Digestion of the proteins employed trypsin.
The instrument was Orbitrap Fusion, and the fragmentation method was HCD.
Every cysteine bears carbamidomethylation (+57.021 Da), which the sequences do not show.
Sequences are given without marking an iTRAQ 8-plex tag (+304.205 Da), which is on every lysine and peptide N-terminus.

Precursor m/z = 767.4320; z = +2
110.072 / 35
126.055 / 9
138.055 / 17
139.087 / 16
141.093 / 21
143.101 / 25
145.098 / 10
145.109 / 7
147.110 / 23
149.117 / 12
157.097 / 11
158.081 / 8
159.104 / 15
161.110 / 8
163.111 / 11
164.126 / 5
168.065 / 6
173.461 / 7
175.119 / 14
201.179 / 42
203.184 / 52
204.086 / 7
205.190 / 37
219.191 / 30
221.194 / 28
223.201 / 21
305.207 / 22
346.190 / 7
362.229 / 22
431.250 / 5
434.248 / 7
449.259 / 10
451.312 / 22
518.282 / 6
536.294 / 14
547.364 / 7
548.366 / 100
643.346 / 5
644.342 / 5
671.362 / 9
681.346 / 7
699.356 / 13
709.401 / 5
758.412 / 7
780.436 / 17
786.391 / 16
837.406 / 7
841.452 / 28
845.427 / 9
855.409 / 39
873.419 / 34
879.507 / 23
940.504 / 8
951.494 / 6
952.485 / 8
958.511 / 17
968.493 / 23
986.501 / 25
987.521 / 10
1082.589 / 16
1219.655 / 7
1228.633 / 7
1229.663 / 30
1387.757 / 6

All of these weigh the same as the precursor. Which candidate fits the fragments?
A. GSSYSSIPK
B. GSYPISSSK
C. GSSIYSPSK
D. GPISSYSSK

Candidate A: GSSYSSIPK. The counts of b and y ions that match are 9 for A, 3 for B, 4 for C and 2 for D.

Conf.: almost certain, 99%
Peak annotations: 451.312 (y1+) | 548.366 (y2+) | 362.229 (b1+) | 449.259 (b2+) | 536.294 (b3+) | 699.356 (b4+) | 786.391 (b5+) | 873.419 (b6+) | 986.501 (b7+) | 431.250 (b2-H2O+) | 518.282 (b3-H2O+) | 681.346 (b4-H2O+) | 855.409 (b6-H2O+) | 968.493 (b7-H2O+) | 671.362 (a4+) | 845.427 (a6+) | 958.511 (a7+) | 305.207 (intact tag)